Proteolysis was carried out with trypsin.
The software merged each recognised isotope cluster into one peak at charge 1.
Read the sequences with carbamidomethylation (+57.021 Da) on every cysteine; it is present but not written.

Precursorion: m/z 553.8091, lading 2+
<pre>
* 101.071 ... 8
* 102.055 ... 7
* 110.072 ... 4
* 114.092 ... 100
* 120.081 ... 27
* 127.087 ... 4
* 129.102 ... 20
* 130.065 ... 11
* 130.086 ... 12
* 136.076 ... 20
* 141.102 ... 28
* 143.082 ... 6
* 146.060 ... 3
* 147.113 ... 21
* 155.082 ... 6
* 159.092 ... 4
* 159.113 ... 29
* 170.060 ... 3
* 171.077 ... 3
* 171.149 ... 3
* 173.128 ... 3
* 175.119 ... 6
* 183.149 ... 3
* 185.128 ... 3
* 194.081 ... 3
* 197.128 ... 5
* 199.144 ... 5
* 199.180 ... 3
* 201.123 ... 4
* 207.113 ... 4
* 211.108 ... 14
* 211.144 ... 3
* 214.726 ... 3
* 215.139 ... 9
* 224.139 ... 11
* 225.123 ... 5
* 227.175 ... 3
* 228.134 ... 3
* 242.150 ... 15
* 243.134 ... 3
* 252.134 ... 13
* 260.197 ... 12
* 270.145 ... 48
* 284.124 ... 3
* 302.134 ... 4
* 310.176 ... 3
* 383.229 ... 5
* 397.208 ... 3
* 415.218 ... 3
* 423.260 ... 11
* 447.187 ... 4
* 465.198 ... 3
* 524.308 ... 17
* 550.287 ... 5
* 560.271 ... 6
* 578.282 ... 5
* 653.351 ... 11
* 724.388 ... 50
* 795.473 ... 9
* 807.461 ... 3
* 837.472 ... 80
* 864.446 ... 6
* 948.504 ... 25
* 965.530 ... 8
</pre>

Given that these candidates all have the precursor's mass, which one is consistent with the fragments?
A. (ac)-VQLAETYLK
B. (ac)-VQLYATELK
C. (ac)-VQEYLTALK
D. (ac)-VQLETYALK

(ac)-VQLAETYLK (A). Matched b and y ions stand at 10 for A, 7 for B, 5 for C and 7 for D.

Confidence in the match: probable
Assignments: 114.09 a1, 837.47 y7, 724.39 y6, 270.15 b2, 948.50 y8-NH3, 147.11 y1, 136.08 immonium Y, 129.10 y1-H2O, 524.31 y4, 242.15 a2, 252.13 b2-H2O, 260.20 y2, 130.09 y1-NH3, 653.35 y5, 423.26 y3, 101.07 immonium Q, 965.53 y8, 102.06 immonium E, 383.23 b3, 302.13 internal AET, 415.22 internal LAET, 465.20 internal AETY, 284.12 internal AET-H2O, 185.13 internal LA